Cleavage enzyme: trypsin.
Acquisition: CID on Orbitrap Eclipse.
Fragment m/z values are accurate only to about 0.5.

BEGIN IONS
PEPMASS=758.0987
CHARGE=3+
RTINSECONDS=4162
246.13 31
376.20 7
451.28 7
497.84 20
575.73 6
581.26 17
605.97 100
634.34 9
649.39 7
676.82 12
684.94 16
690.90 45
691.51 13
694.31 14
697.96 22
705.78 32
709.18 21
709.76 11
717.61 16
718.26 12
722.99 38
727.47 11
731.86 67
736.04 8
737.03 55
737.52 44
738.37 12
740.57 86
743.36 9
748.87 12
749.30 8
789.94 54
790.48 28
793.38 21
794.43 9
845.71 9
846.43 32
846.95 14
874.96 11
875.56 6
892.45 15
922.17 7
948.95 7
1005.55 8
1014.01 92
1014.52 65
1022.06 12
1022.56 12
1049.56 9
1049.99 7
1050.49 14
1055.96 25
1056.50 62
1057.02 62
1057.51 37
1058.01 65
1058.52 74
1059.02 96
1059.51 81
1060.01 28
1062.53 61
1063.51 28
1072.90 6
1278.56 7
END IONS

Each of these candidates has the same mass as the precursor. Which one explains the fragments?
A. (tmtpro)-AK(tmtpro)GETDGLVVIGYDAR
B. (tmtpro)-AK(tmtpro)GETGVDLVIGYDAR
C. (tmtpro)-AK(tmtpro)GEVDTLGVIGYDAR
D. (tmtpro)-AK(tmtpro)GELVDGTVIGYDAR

Final answer: A, (tmtpro)-AK(tmtpro)GETDGLVVIGYDAR. How many b and y ions does each candidate match? 20 for A, 14 for B, 14 for C and 14 for D.

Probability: 0.99
Interpreted peaks: 246.13: y2 +AR | 581.26: y5 +GYD | 694.31: y6 +I | 793.38: y7 +V | 892.45: y8 +V | 1005.55: y9 +L | 1062.53: y10 +G | 1278.56: y12 +TD | 948.95: y15++ +K(tmtpro)GE | 376.20: b1 +(tmtpro)-A | 497.84: b4++ +K(tmtpro)GE | 605.97: b6++ +TD | 634.34: b7++ +G | 690.90: b8++ +L | 740.57: b9++ +V | 789.94: b10++ +V | 846.43: b11++ +I | 874.96: b12++ +G | 1014.01: b14++ +YD | 1049.56: b15++ +A | 794.43: y7 iso1 | 1063.51: y10 iso1